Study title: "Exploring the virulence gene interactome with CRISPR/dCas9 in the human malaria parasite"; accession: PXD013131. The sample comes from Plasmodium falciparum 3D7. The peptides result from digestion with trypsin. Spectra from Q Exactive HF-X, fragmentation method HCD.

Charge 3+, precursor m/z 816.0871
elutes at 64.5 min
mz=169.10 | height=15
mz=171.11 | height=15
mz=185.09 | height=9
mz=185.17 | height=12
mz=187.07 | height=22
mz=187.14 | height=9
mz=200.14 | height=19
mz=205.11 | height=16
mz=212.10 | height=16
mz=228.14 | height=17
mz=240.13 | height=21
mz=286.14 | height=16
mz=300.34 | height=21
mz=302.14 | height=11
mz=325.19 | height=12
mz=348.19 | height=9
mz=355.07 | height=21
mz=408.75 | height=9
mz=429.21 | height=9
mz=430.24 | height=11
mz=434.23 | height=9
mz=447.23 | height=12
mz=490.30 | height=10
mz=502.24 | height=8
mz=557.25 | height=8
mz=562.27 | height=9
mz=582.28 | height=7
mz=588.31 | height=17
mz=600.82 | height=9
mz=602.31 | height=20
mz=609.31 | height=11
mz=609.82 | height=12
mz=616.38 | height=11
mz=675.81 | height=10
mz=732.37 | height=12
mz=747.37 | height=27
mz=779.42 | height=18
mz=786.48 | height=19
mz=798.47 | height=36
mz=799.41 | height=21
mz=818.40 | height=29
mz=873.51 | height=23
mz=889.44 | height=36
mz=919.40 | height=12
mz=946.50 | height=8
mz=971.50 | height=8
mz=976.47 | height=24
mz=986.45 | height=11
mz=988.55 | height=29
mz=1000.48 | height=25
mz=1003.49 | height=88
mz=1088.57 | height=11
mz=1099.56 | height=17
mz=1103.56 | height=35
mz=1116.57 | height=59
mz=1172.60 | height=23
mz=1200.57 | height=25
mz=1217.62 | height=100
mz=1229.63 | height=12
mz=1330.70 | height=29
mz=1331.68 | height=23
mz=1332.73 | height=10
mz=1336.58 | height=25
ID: KENFLDAANLINDDSGLNNLKK, weak, 50%; or KENFLDAANLLNDDSGLNNLKK, weak, 50%
Measured neutral mass: 2445.239 Da
Marked peaks for the leading candidate:
mz=169.10 | height=15 | assignment=none
mz=171.11 | height=15 | assignment=int GL
mz=185.09 | height=9 | assignment=none
mz=185.17 | height=12 | assignment=none
mz=187.07 | height=22 | assignment=int DA
mz=187.14 | height=9 | assignment=none
mz=200.14 | height=19 | assignment=int NL-28
mz=205.11 | height=16 | assignment=none
mz=212.10 | height=16 | assignment=none
mz=228.14 | height=17 | assignment=int NL
mz=240.13 | height=21 | assignment=b2-18
mz=286.14 | height=16 | assignment=none
mz=300.34 | height=21 | assignment=none
mz=302.14 | height=11 | assignment=none
mz=325.19 | height=12 | assignment=none
mz=348.19 | height=9 | assignment=none
mz=355.07 | height=21 | assignment=none
mz=408.75 | height=9 | assignment=none
mz=429.21 | height=9 | assignment=none
mz=430.24 | height=11 | assignment=none
mz=434.23 | height=9 | assignment=none
mz=447.23 | height=12 | assignment=none
mz=490.30 | height=10 | assignment=none
mz=502.24 | height=8 | assignment=b9^2+
mz=557.25 | height=8 | assignment=none
mz=562.27 | height=9 | assignment=none
mz=582.28 | height=7 | assignment=none
mz=588.31 | height=17 | assignment=none
mz=600.82 | height=9 | assignment=none
mz=602.31 | height=20 | assignment=none
mz=609.31 | height=11 | assignment=y11^2+
mz=609.82 | height=12 | assignment=none
mz=616.38 | height=11 | assignment=y5
mz=675.81 | height=10 | assignment=none
mz=732.37 | height=12 | assignment=none
mz=747.37 | height=27 | assignment=b6
mz=779.42 | height=18 | assignment=y14^2+
mz=786.48 | height=19 | assignment=y7
mz=798.47 | height=36 | assignment=none
mz=799.41 | height=21 | assignment=none
mz=818.40 | height=29 | assignment=b7
mz=873.51 | height=23 | assignment=y8
mz=889.44 | height=36 | assignment=b8
mz=919.40 | height=12 | assignment=none
mz=946.50 | height=8 | assignment=none
mz=971.50 | height=8 | assignment=y9-17
mz=976.47 | height=24 | assignment=none
mz=986.45 | height=11 | assignment=b9-17
mz=988.55 | height=29 | assignment=y9
mz=1000.48 | height=25 | assignment=none
mz=1003.49 | height=88 | assignment=b9
mz=1088.57 | height=11 | assignment=a10
mz=1099.56 | height=17 | assignment=b10-17
mz=1103.56 | height=35 | assignment=y10
mz=1116.57 | height=59 | assignment=b10
mz=1172.60 | height=23 | assignment=none
mz=1200.57 | height=25 | assignment=y11-17
mz=1217.62 | height=100 | assignment=y11
mz=1229.63 | height=12 | assignment=b11
mz=1330.70 | height=29 | assignment=y12
mz=1331.68 | height=23 | assignment=none
mz=1332.73 | height=10 | assignment=none
mz=1336.58 | height=25 | assignment=none